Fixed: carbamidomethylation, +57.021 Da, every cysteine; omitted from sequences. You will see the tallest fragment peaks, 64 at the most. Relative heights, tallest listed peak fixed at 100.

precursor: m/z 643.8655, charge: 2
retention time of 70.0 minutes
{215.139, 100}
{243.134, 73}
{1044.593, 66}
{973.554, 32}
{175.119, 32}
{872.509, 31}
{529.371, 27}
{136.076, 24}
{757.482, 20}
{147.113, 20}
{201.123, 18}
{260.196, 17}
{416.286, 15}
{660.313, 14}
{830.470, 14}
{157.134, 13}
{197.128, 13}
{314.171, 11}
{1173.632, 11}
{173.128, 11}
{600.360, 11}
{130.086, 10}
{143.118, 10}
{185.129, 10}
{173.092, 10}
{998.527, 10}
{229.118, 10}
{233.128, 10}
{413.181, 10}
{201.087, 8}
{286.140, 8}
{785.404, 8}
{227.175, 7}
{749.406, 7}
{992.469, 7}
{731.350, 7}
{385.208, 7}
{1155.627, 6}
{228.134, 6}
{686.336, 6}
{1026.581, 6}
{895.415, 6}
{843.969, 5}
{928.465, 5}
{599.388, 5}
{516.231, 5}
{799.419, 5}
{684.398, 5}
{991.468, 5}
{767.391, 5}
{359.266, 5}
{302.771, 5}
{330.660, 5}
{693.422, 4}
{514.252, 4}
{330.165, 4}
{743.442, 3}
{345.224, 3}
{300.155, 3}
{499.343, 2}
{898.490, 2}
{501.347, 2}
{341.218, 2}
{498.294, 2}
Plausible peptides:
1. LEATDIDLGVLK - 0.99
Theoretical neutral mass: 1285.7129 Da
Precursor mass error: +2.7 ppm
Bond coverage: 10 of 11
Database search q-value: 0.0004
Observed mass: 1285.716 Da
Order not shown by the fragments: I6-D7
Identified fragments:
| m/z | ion |
|---|---|
| 130.086 | y1-NH3 |
| 147.113 | y1 |
| 173.092 | AT internal |
| 201.087 | EA internal |
| 201.123 | DI-CO internal |
| 215.139 | a2 |
| 229.118 | DI internal |
| 243.134 | b2 |
| 260.196 | y2 |
| 286.140 | DLG internal |
| 314.171 | b3 |
| 330.165 | TDI internal |
| 359.266 | y3 |
| 385.208 | DLGV internal |
| 416.286 | y4 |
| 529.371 | y5 |
| 757.482 | y7 |
| 872.509 | y8 |
| 928.465 | b9 |
| 973.554 | y9 |
| 1026.581 | y10-H2O |
| 1044.593 | y10 |
| 1155.627 | y11-H2O |
| 1173.632 | y11 |

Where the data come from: The digest was prepared with trypsin. Recorded on Q Exactive.